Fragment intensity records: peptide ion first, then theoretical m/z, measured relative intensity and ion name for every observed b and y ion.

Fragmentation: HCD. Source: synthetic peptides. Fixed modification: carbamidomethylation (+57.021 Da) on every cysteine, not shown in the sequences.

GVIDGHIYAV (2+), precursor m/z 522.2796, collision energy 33
118.0863 100 y1
157.0972 48 b2
189.1234 46 y2
579.2885 29 b6
602.3297 9 y5
659.3511 9 y6
692.3726 46 b7
774.3781 35 y7
855.4359 31 b8
887.4622 30 y8
926.4730 28 b9

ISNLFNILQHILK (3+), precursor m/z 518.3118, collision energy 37
147.1128 28 y1
201.1234 30 b2
260.1969 33 y2
315.1663 67 b3
373.2809 16 y3
428.2504 6 b4
432.7869 3 y7(2+)
489.8084 3 y8(2+)
510.3398 57 y4
563.3426 9 y9(2+)
575.3188 2 b5
619.8846 6 y10(2+)
638.3984 41 y5
689.3617 11 b6
720.4221 14 y12(2+)
751.4825 100 y6
802.4457 2 b7
864.5665 42 y7
978.6095 70 y8
1125.6779 53 y9
1180.6473 2 b10
1238.7620 7 y10

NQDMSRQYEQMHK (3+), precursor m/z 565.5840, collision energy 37
147.1128 76 y1
243.1088 33 b2
284.1717 82 y2
358.1357 9 b3
415.2122 29 y3
543.2708 31 y4
560.2719 28 y8(2+)
603.7878 72 y9(2+)
669.3081 100 y10(2+)
672.3134 26 y5
726.8215 88 y11(2+)
732.3093 9 b6
790.8508 6 y12(2+)
835.3767 20 y6

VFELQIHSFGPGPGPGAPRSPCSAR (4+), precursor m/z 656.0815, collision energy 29
175.1190 8 y1
247.1441 24 b2
376.1867 6 b3
385.8611 2 y11(3+)
437.2192 7 y13(3+)
456.2263 3 y14(3+)
465.7323 2 y8(2+)
488.5772 9 y15(3+)
501.2509 2 y9(2+)
507.5844 4 y16(3+)
578.2880 12 y11(2+)
579.8007 4 b10(2+)
606.7988 6 y12(2+)
617.3293 4 b5
628.3271 5 b11(2+)
631.3042 15 y19(3+)
655.3251 14 y13(2+)
656.8379 100 b12(2+)
668.9989 4 y20(3+)
683.8359 11 y14(2+)
710.3691 3 b21(3+)
711.6851 6 y21(3+)
732.3622 13 y15(2+)
733.8750 4 b14(2+)
749.3798 16 y22(3+)
760.8730 17 y16(2+)
782.4014 6 b15(2+)
792.3940 45 y23(3+)
792.7233 85 b23(3+)
816.4023 3 b24(3+)
834.4072 14 y17(2+)
841.4167 25 y24(3+)
846.4307 3 b17(2+)
877.9232 26 y18(2+)
946.4526 13 y19(2+)
1002.9947 4 y20(2+)

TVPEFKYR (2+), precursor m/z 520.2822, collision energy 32
175.1190 3 y1
201.1234 10 b2
298.1761 1 b3
307.1765 1 y4(2+)
338.1823 2 y2
371.6978 2 y5(2+)
420.2242 100 y6(2+)
433.2263 1 b7(2+)
466.2773 4 y3
469.7584 1 y7(2+)
613.3456 19 y4
742.3882 9 y5
839.4410 37 y6
938.5094 1 y7

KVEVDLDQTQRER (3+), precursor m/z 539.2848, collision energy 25
175.1190 4 y1
228.1707 4 b2
357.2133 3 b3
409.2174 26 y6(2+)
523.2729 19 y8(2+)
571.3086 5 b5
580.7864 8 y9(2+)
630.3206 19 y10(2+)
694.8419 100 y11(2+)
721.3677 3 b12(2+)
744.3761 92 y12(2+)
799.4196 9 b7

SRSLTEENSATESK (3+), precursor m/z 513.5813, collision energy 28
147.1128 26 y1
234.1448 45 y2
273.1557 26 b5(2+)
363.1874 11 y3
368.6772 14 y7(2+)
402.1983 19 b7(2+)
444.2565 50 b4
459.2198 17 b8(2+)
464.2351 79 y4
502.7358 28 b9(2+)
535.2722 88 y5
545.3042 57 b5
622.3043 100 y6
674.3468 100 b6
736.3472 66 y7
803.3893 49 b7
865.3898 22 y8
917.4323 15 b8

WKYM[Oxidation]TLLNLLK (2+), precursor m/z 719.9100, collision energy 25
147.1128 17 y1
260.1969 14 y2
315.1815 46 b2
373.2809 5 y3
478.2449 13 b3
487.3239 12 y4
533.7731 5 b8(2+)
562.8228 3 y9(2+)
590.3152 9 b9(2+)
600.4079 9 y5
625.2803 7 b4
626.8703 30 y10(2+)
646.8572 4 b10(2+)
713.4920 7 y6
726.3279 1 b5
814.5397 16 y7
839.4120 2 b6
952.4961 6 b7
961.5751 22 y8
1066.5391 7 b8
1124.6384 100 y9
1179.6230 13 b9
1252.7334 3 y10
1292.7072 13 b10

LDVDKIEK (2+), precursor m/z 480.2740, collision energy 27
147.1128 50 y1
229.1183 66 b2
276.1554 10 y2
366.2185 51 y6(2+)
389.2395 11 y3
407.2213 10 b7(2+)
423.7320 60 y7(2+)
443.2137 9 b4
517.3344 11 y4
571.3086 15 b5
632.3614 50 y5
684.3926 8 b6
731.4298 100 y6
813.4352 19 b7
846.4567 89 y7

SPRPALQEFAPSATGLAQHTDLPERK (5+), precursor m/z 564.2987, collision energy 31
147.1128 2 y1
152.1106 1 y2(2+)
185.0921 13 b2
255.1452 3 b5(2+)
265.1583 6 y4(2+)
303.2139 5 y2
311.6872 7 b6(2+)
321.7003 7 y5(2+)
341.1932 7 b3
375.7165 23 b7(2+)
398.8790 1 y10(3+)
429.7376 2 y7(2+)
436.5737 3 y11(3+)
440.2378 35 b8(2+)
455.5809 3 y12(3+)
489.2634 12 y13(3+)
498.2671 13 y8(2+)
509.2831 44 b5
513.7720 18 b9(2+)
529.3093 26 y4
541.9531 1 y15(3+)
549.2905 25 b10(2+)
562.2964 10 y9(2+)
574.3041 100 y16(3+)
597.8149 28 y10(2+)
597.8170 28 b11(2+)
597.9831 9 y17(3+)
622.3671 47 b6
641.3329 2 b12(2+)
642.3933 17 y5
654.3569 10 y11(2+)
682.8677 41 y12(2+)
727.3754 3 b14(2+)
733.3915 32 y13(2+)
750.4257 20 b7
757.4203 8 y6
768.9101 22 y14(2+)
770.4010 3 y21(3+)
812.4261 32 y15(2+)
812.4281 32 b16(2+)
858.4680 13 y7
860.9525 22 y16(2+)
879.4683 29 b8
896.4710 4 y17(2+)
995.5269 7 y8
1026.5367 6 b9
1097.5739 12 b10
1123.5854 2 y9
1194.6226 2 y10
1194.6266 2 b11

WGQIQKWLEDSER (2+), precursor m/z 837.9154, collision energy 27
175.1190 15 y1
244.1080 3 b2
304.1616 2 y2
372.1666 65 b3
391.1936 55 y3
485.2507 20 b4
506.2205 22 y4
531.7643 2 y8(2+)
585.3087 2 b9(2+)
613.3093 21 b5
635.2631 27 y5
652.3357 9 y10(2+)
716.3650 22 y11(2+)
741.4042 17 b6
744.8757 48 y12(2+)
748.3472 46 y6
750.8595 3 b12(2+)
927.4835 19 b7
934.4265 100 y7
1040.5676 8 b8
1062.5215 56 y8
1169.6102 11 b9
1190.5801 61 y9
1284.6372 18 b10
1303.6641 22 y10
1500.7118 2 b12

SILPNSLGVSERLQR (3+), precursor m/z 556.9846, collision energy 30
175.1190 4 y1
201.1234 23 b2
314.2074 3 b3
472.7672 3 y8(2+)
529.3093 2 y9(2+)
572.8253 7 y10(2+)
629.8467 9 y11(2+)
678.3731 100 y12(2+)
734.9152 25 y13(2+)

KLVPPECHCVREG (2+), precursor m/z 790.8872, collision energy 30
242.1863 2 b2
341.2547 18 b3
361.1830 1 y3
438.3075 1 b4
459.1895 1 y7(2+)
572.2371 7 y9(2+)
620.7635 100 y10(2+)
670.2977 11 y11(2+)
688.8499 1 b11(2+)
726.8398 1 y12(2+)
757.3410 1 y6
917.3716 3 y7
1046.4142 2 y8
1143.4670 7 y9
1240.5198 34 y10
1339.5881 2 y11